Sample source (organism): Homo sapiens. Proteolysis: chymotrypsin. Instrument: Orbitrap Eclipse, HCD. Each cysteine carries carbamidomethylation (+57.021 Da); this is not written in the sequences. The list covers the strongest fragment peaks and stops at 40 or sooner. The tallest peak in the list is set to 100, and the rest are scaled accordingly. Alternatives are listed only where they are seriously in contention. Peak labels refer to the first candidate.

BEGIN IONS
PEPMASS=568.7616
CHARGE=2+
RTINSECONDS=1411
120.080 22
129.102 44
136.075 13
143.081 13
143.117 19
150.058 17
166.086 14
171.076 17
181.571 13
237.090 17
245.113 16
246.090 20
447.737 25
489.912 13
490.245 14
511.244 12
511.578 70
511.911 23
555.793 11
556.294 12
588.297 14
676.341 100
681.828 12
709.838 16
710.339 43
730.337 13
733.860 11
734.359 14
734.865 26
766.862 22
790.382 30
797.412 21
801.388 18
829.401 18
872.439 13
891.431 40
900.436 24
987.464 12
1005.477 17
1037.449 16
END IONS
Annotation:
676.34 → y6
790.38 → y7 +N
891.43 → y8 +T
1005.48 → y9 +N
246.09 → b2 +MN
987.46 → y9-18
136.08 → immonium Y
Putative IDs:
1. MNTNPSRGPY 0.90
Modified residues: none
Molecular formula: C47H73N15O16S
Bond coverage: 4 of 9
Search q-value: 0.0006
Protein match: Large ribosomal subunit protein uL13 (RPL13A, P40429)
Position in protein: 62-71
Taxon: Homo sapiens
Measured neutral mass: 1135.509 Da
Cleavage: one end was not made by the enzyme